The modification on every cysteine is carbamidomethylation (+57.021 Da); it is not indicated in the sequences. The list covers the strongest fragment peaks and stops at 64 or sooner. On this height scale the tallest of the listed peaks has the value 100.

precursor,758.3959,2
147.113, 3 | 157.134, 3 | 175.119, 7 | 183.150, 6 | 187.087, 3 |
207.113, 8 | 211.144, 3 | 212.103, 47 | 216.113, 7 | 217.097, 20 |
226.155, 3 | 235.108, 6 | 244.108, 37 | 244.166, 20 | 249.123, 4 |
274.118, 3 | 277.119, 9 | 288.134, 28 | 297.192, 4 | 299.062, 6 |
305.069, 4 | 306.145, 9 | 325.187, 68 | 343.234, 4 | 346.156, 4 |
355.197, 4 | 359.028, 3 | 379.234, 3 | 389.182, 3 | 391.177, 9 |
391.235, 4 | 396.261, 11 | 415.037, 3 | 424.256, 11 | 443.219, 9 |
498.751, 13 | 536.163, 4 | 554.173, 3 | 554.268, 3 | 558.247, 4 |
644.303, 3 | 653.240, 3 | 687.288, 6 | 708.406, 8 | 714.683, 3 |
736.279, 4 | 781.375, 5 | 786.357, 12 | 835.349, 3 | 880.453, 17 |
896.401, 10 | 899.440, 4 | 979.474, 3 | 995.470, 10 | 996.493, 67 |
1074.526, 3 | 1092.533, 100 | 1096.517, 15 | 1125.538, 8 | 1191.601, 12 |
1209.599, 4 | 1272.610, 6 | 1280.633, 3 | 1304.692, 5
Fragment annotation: 175.119 y1+ | 708.406 y6+ | 880.453 y8+ | 1092.533 y10+ | 1191.601 y11+ | 1304.692 y12+ | 212.103 b2+ | 325.187 b3+ | 424.256 b4+ | 1074.526 y10-H2O+ | 297.192 a3+ | 396.261 a4+ | 207.113 internal-FS-CO | 217.097 internal-FS-H2O | 235.108 internal-FS
Best hit: PNIVPDGDFSSLVR
Assignment confidence: 99%
Modified residues: none
Theoretical neutral mass: 1514.7729 Da
Error: +2.9 ppm
Matched intensity: 46%
Bond coverage: 6 of 13
From protein: Complement C4-B (C4b, P01029)
Protein positions: 962-975
Measured neutral mass: 1514.777 Da
Peptide ends: one end was not made by the enzyme
Order not shown by the fragments: P1-N2, P5-D6, G7-D8, F9-V13

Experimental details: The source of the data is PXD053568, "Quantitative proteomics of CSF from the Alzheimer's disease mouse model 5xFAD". Sample: Mus musculus. The study tests how amyloid pathology in the 5xFAD Alzheimer's disease mouse model changes the cerebrospinal fluid proteome, using an improved CSF collection method. CSF from 7-month-old 5xFAD mice and wild-type littermates (n = 5 each) was analysed by label-free LC-MS/MS with both data-dependent and data-independent acquisition. Sample details: material: cerebrospinal fluid. Digest: trypsin. Mass spectrometer Q Exactive HF, fragmentation HCD.